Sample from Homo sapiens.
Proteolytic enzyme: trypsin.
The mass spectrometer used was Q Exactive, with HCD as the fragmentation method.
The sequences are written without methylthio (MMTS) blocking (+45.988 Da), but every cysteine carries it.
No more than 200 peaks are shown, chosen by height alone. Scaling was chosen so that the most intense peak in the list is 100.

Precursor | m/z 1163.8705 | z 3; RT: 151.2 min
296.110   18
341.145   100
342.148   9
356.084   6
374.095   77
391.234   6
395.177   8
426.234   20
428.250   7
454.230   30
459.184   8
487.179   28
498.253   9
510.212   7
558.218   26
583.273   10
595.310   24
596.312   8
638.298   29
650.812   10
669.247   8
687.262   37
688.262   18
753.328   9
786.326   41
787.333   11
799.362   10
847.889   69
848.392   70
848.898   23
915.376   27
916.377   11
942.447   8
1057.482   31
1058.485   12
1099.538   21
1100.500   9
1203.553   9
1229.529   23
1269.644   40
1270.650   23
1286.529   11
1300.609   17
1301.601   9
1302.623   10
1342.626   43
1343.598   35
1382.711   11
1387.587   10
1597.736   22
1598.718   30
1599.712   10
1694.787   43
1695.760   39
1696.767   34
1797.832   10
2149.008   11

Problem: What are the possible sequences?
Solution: SHCIAEVEKDAIPENLPPLTADFAEDKDVCK - very high, 99%

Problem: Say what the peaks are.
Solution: 296.110 [y2], 341.145 [internal PEN], 342.148 [internal PEN isotope], 356.084 [b3-H2O], 374.095 [b3], 395.177 [y3], 428.250 [internal KDAI], 454.230 [internal IPEN], 459.184 [a4], 487.179 [b4], 498.253 [internal PLTAD], 510.212 [y4], 558.218 [b5], 595.310 [internal PPLTAD], 596.312 [internal PPLTAD isotope], 638.298 [y5], 669.247 [b6-H2O], 687.262 [b6], 688.262 [b6 isotope], 753.328 [y6], 786.326 [b7], 787.333 [b7 isotope], 799.362 [y14++], 847.889 [y15++], 848.392 [y15++ isotope], 848.898 [y15++ 2nd isotope], 915.376 [b8], 916.377 [b8 isotope], 1229.529 [b11], 1286.529 [y11], 1342.626 [b12], 1387.587 [y12], 1597.736 [y14], 1694.787 [y15]

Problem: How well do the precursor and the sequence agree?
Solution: By calculation the m/z is 1163.8730, which means an error of -2.2 ppm.